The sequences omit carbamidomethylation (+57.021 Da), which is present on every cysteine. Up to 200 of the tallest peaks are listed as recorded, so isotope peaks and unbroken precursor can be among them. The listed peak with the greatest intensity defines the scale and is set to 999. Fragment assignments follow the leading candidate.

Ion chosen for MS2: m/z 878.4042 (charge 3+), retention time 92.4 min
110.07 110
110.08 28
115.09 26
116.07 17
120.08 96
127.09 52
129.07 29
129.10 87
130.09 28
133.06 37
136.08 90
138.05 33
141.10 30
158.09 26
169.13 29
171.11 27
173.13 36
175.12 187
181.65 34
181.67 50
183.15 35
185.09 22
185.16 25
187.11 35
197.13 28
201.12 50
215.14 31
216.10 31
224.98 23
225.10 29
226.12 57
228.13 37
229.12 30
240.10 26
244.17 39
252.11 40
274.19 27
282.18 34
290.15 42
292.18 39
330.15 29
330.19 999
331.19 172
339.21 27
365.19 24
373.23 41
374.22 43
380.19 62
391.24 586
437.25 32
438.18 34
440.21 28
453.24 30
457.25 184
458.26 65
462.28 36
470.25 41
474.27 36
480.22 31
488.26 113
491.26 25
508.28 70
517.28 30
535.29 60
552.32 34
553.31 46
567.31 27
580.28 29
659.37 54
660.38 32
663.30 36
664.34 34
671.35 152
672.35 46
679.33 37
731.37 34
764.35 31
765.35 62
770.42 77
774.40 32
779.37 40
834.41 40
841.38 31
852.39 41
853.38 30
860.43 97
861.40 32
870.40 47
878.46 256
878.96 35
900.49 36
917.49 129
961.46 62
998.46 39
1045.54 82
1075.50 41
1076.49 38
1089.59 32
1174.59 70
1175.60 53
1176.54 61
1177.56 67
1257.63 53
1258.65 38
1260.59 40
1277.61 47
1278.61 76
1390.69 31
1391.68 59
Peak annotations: immonium H = 110.07; immonium F = 120.08; immonium Y = 136.08; y1-NH3 = 158.09; y1 = 175.12; a2 = 215.14; y2 = 274.19; b3 = 380.19; y3 = 437.25; y4-NH3 = 491.26; y4 = 508.28; y5 = 671.35; y6 = 770.42; b9-H2O = 852.39; b9 = 870.40; y7 = 917.49; b10 = 998.46; y8 = 1045.54; y9 = 1174.59; y10-CH4SO = 1257.63
Suggested sequence: ELHSSGSTAQENAM[Oxidation]EQFVYAYVR
Confidence in the match: 99%
Mods: oxidation on M14 | Error: +1.7 ppm | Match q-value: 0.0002 | Species: Mycobacterium tuberculosis | Residues the ladder does not order: E1-H3, S4-A9, E11-M14

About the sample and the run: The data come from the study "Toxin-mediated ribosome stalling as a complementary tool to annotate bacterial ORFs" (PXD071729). The biological material was derived from Mycobacterium tuberculosis H37Rv. Proteins were proteolysed with trypsin. Instrument for these spectra: Orbitrap Eclipse.